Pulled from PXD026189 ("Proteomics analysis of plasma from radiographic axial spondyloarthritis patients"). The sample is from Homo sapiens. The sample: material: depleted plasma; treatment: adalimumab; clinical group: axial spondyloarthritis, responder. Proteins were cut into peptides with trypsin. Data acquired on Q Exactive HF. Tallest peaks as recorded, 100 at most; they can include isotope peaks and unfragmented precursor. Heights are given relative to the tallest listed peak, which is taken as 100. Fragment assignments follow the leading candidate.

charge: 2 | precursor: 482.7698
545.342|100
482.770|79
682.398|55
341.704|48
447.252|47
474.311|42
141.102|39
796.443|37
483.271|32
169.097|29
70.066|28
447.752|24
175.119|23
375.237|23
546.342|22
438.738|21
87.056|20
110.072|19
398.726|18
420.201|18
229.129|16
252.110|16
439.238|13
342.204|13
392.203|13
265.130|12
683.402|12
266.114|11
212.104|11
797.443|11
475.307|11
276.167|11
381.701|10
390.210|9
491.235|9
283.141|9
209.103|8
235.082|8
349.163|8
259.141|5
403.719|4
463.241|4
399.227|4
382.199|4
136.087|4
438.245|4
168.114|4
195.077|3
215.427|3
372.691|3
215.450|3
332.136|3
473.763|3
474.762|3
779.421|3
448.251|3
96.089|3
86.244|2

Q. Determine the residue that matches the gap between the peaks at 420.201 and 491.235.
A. The residue mass of alanine (A) is 71.037, which matches the gap of 71.034.

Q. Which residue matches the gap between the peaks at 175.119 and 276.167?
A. Observed difference: 101.048. Matching residue: threonine (T). Residue mass: 101.048.

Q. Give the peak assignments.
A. 175.12: y1, 276.17: y2, 375.24: y3, 545.34: y5, 682.40: y6, 341.70: y6²⁺, 796.44: y7, 398.73: y7²⁺, 447.25: y8²⁺, 169.10: b2, 283.14: b3, 420.20: b4, 491.24: b5, 259.14: y2-NH3, 779.42: y7-NH3, 390.21: y7-NH3²⁺, 438.25: y8-H2O²⁺, 438.74: y8-NH3²⁺, 265.13: b3-H2O, 266.11: b3-NH3, 141.10: a2, 392.20: a4, 463.24: a5, 473.76: prec-H2O²⁺, 482.77: prec²⁺, 209.10: HA internal, 212.10: PN internal, 252.11: NH internal, 349.16: PNH internal, 70.07: Imm-P, 87.06: Imm-N, 110.07: Imm-H, 342.20: y6²⁺ iso1, 399.23: y7²⁺ iso1, 439.24: y8-NH3²⁺ iso1, 447.75: y8²⁺ iso1, 448.25: y8²⁺ iso2, 483.27: prec²⁺ iso1, 546.34: y5 iso1, 683.40: y6 iso1, 797.44: y7 iso1

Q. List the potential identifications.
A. APNHAVVTR
Match confidence: firm
Other contenders: n/a